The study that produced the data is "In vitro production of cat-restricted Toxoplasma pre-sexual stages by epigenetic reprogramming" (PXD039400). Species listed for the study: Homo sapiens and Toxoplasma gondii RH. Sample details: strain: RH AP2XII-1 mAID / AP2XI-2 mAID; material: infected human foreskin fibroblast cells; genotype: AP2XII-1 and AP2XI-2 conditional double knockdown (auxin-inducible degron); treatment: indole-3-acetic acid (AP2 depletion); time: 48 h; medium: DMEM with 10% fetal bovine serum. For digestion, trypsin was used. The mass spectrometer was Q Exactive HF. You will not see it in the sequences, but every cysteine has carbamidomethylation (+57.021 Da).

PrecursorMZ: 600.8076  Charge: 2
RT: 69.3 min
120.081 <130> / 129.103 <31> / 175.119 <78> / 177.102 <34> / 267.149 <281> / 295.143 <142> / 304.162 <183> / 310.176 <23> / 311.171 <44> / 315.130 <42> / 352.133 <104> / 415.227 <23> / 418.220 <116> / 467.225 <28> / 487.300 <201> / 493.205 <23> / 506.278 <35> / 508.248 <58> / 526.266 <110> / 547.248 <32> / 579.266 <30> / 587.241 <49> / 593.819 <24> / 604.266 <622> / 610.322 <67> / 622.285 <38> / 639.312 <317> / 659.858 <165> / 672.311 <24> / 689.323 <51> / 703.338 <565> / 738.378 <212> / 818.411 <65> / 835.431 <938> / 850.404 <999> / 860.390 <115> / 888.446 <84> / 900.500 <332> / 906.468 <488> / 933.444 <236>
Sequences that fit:
* FFAPVNSQYK: confident, 99%
Calculated monoisotopic mass: 1199.5975 Da; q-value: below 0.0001; Observed mass: 1199.601 Da; Stretches of unproven order: N6-Q8, Y9-K10
Fragment ions: F immonium = 120.081, y1-H2O = 129.103, a2 = 267.149, b2 = 295.143, y2 = 310.176, internal-PVN = 311.171, y7++ = 418.220, internal-NSQY = 493.205, internal-PVNSQ = 526.266, y5-NH3 = 622.285, y5 = 639.312, internal-PVNSQY = 689.323, y6 = 738.378, y7-NH3 = 818.411, y7 = 835.431, y8 = 906.468